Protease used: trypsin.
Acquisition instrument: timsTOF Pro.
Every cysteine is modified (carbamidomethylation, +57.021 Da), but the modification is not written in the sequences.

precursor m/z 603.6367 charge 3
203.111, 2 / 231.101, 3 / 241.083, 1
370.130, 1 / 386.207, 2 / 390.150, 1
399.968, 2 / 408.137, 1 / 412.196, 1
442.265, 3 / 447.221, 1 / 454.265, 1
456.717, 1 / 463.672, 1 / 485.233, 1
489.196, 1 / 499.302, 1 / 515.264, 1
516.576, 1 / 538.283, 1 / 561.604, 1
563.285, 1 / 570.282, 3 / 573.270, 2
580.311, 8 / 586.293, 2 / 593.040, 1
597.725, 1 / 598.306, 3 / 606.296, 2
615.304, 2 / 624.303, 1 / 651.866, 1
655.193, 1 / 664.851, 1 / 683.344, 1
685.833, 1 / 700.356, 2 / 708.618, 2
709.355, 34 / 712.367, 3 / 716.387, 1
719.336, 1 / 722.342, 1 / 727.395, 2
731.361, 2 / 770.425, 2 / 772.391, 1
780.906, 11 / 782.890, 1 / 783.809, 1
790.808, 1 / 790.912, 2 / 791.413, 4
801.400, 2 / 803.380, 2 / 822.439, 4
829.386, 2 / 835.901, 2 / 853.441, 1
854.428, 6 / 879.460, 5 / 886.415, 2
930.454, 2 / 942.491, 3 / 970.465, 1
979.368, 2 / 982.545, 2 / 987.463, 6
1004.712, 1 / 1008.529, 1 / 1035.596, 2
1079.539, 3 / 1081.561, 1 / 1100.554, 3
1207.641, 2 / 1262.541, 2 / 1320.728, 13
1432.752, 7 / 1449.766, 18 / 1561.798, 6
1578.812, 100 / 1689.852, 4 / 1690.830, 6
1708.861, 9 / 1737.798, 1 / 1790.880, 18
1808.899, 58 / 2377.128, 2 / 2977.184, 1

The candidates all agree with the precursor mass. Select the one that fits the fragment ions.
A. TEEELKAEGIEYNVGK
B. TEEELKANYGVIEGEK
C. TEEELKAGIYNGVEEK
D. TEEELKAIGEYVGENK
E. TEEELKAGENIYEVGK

A. Count of matched b and y ions: 17 for A, 8 for B, 8 for C, 11 for D and 11 for E.

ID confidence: almost certain
Annotation: b(2) (231.101) | int(KAEG) (386.207) | int(ELKA) (442.265) | b(8)-H2O++ (456.717) | b(9)-H2O++ (485.233) | y(5)-NH3 (563.285) | y(5) (580.311) | b(11)-H2O++ (606.296) | b(11)++ (615.304) | y(12)-H2O++ (651.866) | y(6) (709.355) | y(13)-H2O++ (716.387) | y(14)-H2O++ (780.906) | b(7) (801.400) | b(14)++ (803.380) | y(7) (822.439) | y(15)++ (854.428) | y(8) (879.460) | b(8) (930.454) | b(9) (987.463) | y(10) (1079.539) | b(10) (1100.554) | y(11) (1207.641) | y(12) (1320.728) | y(13)-NH3 (1432.752) | y(13) (1449.766) | y(14)-NH3 (1561.798) | y(14) (1578.812) | y(15)-H2O (1689.852) | y(15)-NH3 (1690.830) | p (1808.899)